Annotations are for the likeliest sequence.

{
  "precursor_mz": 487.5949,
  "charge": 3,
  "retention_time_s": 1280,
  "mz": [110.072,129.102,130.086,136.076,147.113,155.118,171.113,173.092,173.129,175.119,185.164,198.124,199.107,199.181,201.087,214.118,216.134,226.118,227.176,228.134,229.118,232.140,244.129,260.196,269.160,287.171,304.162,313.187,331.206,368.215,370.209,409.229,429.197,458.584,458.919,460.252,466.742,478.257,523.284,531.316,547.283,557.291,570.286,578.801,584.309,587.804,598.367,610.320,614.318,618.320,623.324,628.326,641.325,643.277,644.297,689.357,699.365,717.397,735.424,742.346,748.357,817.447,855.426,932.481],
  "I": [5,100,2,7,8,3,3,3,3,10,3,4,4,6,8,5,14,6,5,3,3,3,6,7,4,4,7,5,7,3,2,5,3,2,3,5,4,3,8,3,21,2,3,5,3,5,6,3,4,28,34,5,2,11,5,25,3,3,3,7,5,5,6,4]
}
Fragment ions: [(175.119, "y1"), (232.140, "y2"), (331.206, "y3"), (460.252, "y4"), (547.283, "y5"), (618.320, "y6"), (689.357, "y7"), (817.447, "y8"), (409.229, "y8(2+)"), (932.481, "y9"), (466.742, "y9(2+)"), (523.284, "y10(2+)"), (587.804, "y11(2+)"), (623.324, "y12(2+)"), (458.584, "y13(3+)"), (216.134, "b2"), (287.171, "b3"), (578.801, "y11-18(2+)"), (614.318, "y12-18(2+)"), (198.124, "b2-18"), (199.107, "b2-17"), (269.160, "b3-18"), (173.092, "int(AE-28)"), (201.087, "int(AE)"), (229.118, "int(LD)"), (244.129, "int(DK)"), (429.197, "int(AELD)")]
Interpretation: SKAELDKAASEVGR 99%
Mods: none; Chemical formula: C60H105N19O23; Precursor mass error: -0.1 ppm; Intensity explained: 47%; Backbone bonds with an ion: 13 of 13; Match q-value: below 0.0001; Source protein: Trichohyalin (100123358, A0A7M7IVG6); Protein positions: 723-736; Organism: Nasonia vitripennis; Observed mass: 1459.763 Da; Stretches of unproven order: none

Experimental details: Taxon: Nasonia vitripennis. The proteins were cleaved with trypsin. Instrument = Q Exactive HF.